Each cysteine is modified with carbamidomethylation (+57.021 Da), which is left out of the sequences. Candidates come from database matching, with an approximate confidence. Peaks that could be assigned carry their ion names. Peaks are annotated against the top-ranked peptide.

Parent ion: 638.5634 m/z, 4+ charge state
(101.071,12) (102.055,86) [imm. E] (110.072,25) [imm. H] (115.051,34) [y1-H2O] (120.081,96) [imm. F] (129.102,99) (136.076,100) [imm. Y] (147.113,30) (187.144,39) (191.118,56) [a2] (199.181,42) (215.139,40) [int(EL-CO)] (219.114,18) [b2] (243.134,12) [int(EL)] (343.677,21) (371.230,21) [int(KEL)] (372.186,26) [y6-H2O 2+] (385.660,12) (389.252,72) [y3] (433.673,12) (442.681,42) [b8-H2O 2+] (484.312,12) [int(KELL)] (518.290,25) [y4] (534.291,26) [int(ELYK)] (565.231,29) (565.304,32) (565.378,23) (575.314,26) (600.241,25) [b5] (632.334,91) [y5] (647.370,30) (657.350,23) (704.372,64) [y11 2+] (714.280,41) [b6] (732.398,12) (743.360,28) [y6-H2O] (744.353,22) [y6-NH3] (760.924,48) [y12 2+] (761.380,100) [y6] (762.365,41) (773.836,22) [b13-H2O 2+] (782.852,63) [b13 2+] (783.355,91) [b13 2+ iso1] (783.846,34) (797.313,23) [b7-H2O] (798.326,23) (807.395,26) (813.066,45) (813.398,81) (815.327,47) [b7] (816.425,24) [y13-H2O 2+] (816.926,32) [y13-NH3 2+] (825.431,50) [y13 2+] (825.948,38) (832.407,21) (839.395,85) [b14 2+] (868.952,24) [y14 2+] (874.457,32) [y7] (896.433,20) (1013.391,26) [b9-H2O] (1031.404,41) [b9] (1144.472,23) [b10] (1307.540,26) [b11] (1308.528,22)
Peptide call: AFDHENTSELYKELLENEKKN, high
Modified residues: none
Error: +0.3 ppm
Intensity explained: 68%
Protein's organism: Homo sapiens
Neutral mass: 2550.224 Da

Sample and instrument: The sample analysed here came from Homo sapiens. Conditions of this sample: strain: Jurkat; extract: K-GG peptide immunoprecipitation; method: SILAC triple labelling (light/medium/heavy), basic reversed-phase fractionation; fraction: basic reversed-phase fraction 4. These are HCD spectra.